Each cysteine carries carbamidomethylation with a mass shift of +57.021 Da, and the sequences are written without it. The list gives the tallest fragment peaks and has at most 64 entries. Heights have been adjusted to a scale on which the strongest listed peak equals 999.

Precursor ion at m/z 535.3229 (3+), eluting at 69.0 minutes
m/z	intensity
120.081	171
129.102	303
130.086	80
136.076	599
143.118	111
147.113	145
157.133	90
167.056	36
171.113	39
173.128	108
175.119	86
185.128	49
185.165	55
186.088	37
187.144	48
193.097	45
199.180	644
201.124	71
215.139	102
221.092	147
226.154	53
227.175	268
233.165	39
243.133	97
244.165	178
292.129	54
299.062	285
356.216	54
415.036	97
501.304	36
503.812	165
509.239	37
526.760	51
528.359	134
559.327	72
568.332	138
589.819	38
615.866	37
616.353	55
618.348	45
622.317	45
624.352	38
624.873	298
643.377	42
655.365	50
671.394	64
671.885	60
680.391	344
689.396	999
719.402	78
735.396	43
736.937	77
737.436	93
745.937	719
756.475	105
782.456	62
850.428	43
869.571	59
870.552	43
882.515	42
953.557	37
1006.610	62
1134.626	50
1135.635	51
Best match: none found

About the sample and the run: Enzyme used for proteolysis: trypsin.